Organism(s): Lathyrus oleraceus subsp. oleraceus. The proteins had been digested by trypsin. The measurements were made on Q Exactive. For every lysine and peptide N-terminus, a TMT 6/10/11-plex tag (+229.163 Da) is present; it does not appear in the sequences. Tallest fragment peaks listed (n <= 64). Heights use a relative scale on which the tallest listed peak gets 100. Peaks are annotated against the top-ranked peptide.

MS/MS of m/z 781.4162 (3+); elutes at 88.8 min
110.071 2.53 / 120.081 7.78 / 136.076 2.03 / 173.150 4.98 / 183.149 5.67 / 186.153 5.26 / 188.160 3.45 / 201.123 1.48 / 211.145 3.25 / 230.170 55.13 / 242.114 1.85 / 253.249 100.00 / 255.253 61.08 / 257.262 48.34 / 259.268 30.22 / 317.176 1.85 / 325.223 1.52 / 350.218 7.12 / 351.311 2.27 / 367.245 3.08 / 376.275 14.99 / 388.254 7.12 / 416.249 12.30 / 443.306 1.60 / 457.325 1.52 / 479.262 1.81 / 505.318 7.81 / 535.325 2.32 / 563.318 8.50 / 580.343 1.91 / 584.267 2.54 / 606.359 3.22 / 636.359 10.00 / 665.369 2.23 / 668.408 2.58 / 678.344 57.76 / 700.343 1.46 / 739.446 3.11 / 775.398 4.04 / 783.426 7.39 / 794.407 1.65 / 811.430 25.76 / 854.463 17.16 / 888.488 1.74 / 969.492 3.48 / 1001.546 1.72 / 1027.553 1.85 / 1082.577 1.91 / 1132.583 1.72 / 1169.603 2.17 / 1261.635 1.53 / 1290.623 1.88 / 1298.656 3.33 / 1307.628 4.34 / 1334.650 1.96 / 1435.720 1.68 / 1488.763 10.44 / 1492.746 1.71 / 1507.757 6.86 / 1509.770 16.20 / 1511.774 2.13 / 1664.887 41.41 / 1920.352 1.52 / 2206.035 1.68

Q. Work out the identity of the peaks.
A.
678.344  b3
230.170  cleaved tag
1664.887  y12
854.463  y5
376.275  y1
416.249  b1
1488.763  b10
636.359  y3
563.318  b2
505.318  y2
120.081  immonium F
783.426  y4
388.254  a1
775.398  b4
969.492  y6
1298.656  y9
367.245  int PLR
535.325  a2
1169.603  y8
1082.577  y7
1027.553  b6-NH3
888.488  b5

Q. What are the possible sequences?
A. WFDPLRESLDAFMEK - very high, 99%

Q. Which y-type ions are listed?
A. y1, y2, y3, y4, y5, y6, y7, y8, y9 and y12.

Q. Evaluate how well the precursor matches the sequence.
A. The computed m/z is 781.4134; the error is therefore +3.6 ppm.

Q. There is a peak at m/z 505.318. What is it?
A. The ion at m/z 505.318 is y2, corresponding to the last 2 residues (EK), charge 1+.

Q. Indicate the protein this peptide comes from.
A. argininosuccinate synthase (KIW84_054050, A0A9D4WWL8, Pisum sativum), residues 397 to 411.